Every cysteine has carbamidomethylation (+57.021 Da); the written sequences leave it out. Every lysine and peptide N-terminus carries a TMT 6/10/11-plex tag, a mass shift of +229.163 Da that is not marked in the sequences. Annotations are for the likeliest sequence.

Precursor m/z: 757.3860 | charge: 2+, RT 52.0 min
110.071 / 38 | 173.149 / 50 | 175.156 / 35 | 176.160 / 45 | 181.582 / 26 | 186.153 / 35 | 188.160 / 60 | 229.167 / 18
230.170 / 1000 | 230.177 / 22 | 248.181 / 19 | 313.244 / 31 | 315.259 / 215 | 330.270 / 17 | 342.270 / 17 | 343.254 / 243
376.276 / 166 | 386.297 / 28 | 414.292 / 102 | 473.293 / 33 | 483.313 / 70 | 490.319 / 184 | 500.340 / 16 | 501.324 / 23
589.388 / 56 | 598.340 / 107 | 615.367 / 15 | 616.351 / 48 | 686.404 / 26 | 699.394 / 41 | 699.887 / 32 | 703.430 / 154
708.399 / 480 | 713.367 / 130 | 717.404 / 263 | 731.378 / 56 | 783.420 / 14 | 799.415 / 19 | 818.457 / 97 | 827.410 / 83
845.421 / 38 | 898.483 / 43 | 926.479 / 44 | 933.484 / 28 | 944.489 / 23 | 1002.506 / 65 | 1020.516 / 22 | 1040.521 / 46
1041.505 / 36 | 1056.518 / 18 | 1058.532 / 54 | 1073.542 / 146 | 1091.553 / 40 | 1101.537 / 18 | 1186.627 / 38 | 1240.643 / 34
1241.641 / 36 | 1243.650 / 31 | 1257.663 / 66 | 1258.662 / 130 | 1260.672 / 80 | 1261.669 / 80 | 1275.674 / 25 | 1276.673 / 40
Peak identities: whole tag 230.17, a(1) 315.26, b(1) 343.25, y(1) 376.28, a(2) 386.30, b(2) 414.29, y(2)-17 473.29, b(3)-98 483.31, y(2) 490.32, y(3) 589.39, b(4)-98 598.34, y(4)-17 686.40, y(4) 703.43, prec-98^2+ 708.40, b(5)-98 713.37, y(5) 818.46, b(6)-98 827.41, b(7)-98 926.48, y(6) 933.48, y(7)-98 1002.51, b(8)-98 1040.52, y(8)-98 1073.54
Ranked matches:
1. IAS[+79.9663]DDNVNK (confidence 99%)
Formula: C55[13C]8H107N14[15N]2O24P
Matched intensity: 66%
Neutral mass: 1512.757 Da

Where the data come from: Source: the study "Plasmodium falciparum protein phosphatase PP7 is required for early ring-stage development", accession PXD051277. Origin (species): Plasmodium falciparum 3D7. Experimental condition: strain: 3D7 DiCre PP7-HA:loxP; material: schizonts (saponin-lysed parasite pellet); medium: RPMI 1640 with Albumax II in human erythrocytes; extract: SMOAC phosphopeptide enrichment, basic reversed-phase fractionation; tmt channels: vehicle (DMSO) vs rapamycin-induced PP7 disruption, 5 each; fraction: fraction 4. Peptides were generated by digestion with trypsin. Setup: Orbitrap Eclipse, HCD.